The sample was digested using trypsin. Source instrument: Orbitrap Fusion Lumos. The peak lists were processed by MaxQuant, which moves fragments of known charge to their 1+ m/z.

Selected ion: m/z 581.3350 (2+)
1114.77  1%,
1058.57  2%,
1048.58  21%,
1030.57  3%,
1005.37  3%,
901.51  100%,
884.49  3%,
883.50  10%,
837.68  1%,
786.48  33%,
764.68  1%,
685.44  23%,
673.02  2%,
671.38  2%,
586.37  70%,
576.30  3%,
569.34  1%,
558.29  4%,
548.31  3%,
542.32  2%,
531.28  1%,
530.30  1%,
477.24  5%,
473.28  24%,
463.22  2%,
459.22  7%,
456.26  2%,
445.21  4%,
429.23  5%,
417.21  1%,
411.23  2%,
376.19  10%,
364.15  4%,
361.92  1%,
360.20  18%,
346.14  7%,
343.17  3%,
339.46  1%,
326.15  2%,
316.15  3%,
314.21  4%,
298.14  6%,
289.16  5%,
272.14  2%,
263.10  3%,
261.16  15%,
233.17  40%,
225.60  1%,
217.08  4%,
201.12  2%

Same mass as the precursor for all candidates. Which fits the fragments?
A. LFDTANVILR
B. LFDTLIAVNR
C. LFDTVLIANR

Option C: LFDTVLIANR. Matched b and y fragment ions: 7 for A, 8 for B and 12 for C.

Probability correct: 0.99
Identified fragments: y2 (289.16), y3 (360.20), y4 (473.28), y5 (586.37), y6 (685.44), y7 (786.48), y8 (901.51), y9 (1048.58), b2 (261.16), b3 (376.19), b4 (477.24), b5 (576.30), y2-NH3 (272.14), y3-NH3 (343.17), y4-NH3 (456.26), y5-NH3 (569.34), y8-H2O (883.50), y8-NH3 (884.49), y9-H2O (1030.57), b4-H2O (459.22), b5-H2O (558.29), b6-H2O (671.38), a2 (233.17), a5 (548.31), int. TV (201.12), int. DT (217.08), int. FD (263.10), int. DTV-H2O (298.14), int. TVL (314.21), int. DTV (316.15), int. FDT-H2O (346.14), int. FDT (364.15), int. DTVL (429.23), int. FDTV (463.22)